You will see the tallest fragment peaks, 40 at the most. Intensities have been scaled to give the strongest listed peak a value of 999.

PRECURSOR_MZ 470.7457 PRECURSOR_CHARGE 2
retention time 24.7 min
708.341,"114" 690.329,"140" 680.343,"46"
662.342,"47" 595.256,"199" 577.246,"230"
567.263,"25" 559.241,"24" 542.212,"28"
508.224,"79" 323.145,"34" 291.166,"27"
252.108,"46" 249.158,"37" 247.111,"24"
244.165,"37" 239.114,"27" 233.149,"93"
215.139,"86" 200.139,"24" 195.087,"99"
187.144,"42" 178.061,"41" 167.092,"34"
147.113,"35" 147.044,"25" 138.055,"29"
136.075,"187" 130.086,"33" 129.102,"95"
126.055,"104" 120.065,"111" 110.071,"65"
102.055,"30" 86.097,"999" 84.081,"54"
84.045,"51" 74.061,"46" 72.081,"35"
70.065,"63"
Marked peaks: 120.065 y1 +T, 233.149 y2 +L, 195.087 b2 +GH, 252.108 b3 +G, 323.145 b4 +A, 508.224 b7 +GGA, 595.256 b8 +S, 708.341 b9 +I, 102.055 y1-H2O, 215.139 y2-H2O, 577.246 b8-H2O, 690.329 b9-H2O, 167.092 a2, 567.263 a8, 680.343 a9, 74.061 imm(T), 86.097 imm(L/I), 110.071 imm(H)
Putative peptide: GHGAGGASILT
Confidence in the match: 0.99
Formula: C39H65N13O14; Precursor error: -0.6 ppm; Explained intensity: 70%; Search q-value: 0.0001; Observed mass: 939.477 Da; Stretches of unproven order: G1-H2, G5-A7

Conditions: Organism: Homo sapiens. Saliva from people presenting with symptoms suggestive of tuberculosis was profiled by label-free shotgun proteomics to find candidate diagnostic protein biomarkers. Eleven confirmed TB cases were age-matched with eleven patients with other respiratory diseases, and pooled TB and non-TB samples were also run. Experimental condition: material: saliva. The sample was digested using trypsin. The mass spectrometer used was Q Exactive, with HCD as the fragmentation method.